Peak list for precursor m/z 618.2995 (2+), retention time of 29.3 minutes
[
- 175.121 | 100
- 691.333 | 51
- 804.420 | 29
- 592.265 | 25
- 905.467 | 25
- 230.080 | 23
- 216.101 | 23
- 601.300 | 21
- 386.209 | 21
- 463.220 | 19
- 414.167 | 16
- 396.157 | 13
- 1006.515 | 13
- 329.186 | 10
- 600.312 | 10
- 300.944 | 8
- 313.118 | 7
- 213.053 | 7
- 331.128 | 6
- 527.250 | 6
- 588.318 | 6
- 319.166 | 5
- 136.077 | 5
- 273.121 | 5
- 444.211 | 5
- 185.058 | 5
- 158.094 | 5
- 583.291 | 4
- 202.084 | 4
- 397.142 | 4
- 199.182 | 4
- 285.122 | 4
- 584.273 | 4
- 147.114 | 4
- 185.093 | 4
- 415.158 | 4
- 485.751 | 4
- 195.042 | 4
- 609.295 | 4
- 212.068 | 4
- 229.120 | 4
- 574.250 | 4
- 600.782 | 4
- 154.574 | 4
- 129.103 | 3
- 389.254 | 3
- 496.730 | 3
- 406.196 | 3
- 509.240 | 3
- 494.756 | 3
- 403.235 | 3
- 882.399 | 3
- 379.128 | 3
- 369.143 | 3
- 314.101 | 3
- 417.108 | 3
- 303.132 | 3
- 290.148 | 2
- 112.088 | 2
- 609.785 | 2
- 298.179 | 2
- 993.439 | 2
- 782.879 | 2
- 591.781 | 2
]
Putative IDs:
  DNTTIVEGSGDK (99%)
Mods: none | Formula: C49H82N14O23 | Share of listed intensity explained: 50% | Bond coverage: 9 of 11 | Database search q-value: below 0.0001 | Neutral mass: 1234.584 Da | Residues whose order the peaks leave open: D1-N2, G10-D11
Peak assignments:
- y1-H2O, 129.103
- y1, 147.114
- a2, 202.084
- b2-H2O, 212.068
- b2-NH3, 213.053
- internal NT, 216.101
- internal VE, 229.120
- b2, 230.080
- a3, 303.132
- b3-H2O, 313.118
- b3-NH3, 314.101
- y3, 319.166
- b3, 331.128
- y4, 406.196
- b4-H2O, 414.167
- y5, 463.220
- y10-H2O 2+, 494.756
- b5-H2O, 527.250
- y6-H2O, 574.250
- y6, 592.265
- prec-H2O 2+, 609.295
- prec-NH3 2+, 609.785
- y7, 691.333
- y8, 804.420
- y9, 905.467
- y10, 1006.515

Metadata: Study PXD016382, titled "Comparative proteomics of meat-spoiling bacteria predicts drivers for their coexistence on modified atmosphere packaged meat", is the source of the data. Conditions of this sample: material: bacterial cells; medium: meat simulation medium; time: exponential growth phase. Protease: trypsin. Which instrument and fragmentation? Q Exactive HF-X and HCD.